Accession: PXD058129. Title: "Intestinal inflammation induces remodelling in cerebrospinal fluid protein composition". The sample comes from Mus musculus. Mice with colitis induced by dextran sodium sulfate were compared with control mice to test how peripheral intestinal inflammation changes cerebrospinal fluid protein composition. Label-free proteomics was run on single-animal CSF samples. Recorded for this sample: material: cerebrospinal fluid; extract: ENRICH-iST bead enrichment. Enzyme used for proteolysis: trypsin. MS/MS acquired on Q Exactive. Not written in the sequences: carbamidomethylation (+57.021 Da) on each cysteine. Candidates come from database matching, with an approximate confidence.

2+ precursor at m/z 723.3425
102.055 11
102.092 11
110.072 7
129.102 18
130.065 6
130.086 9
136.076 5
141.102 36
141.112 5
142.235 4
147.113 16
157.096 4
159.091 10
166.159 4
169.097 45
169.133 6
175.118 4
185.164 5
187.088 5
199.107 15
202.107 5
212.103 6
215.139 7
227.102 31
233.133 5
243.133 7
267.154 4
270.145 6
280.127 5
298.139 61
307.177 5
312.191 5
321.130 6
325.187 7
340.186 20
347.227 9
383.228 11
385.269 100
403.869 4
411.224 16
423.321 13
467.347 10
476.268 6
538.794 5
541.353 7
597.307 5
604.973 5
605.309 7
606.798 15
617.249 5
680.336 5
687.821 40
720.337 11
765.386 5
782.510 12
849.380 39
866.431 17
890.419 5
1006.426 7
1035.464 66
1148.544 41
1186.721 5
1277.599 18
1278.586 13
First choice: APELWEDEESLK (99%)
Formula: C64H96N14O24
Bonds covered: 10 of 11
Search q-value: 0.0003
Species: Mus musculus
Neutral mass: 1444.670 Da
Order taken from the database: S10-L11
Peak identities:
imm E	102.055
y1-H2O	129.102
y1-NH3	130.086
a2	141.102
y1	147.113
imm W	159.091
b2	169.097
internal PE-CO	199.107
internal EL-CO	215.139
internal PE	227.102
internal EL	243.133
a3	270.145
b3-H2O	280.127
b3	298.139
internal PEL	340.186
y3	347.227
a4	383.228
b4	411.224
y4	476.268
b5	597.307
y5	605.309
y11²⁺	687.821
y6	720.337
y7	849.380
y8	1035.464
y9	1148.544
y10	1277.599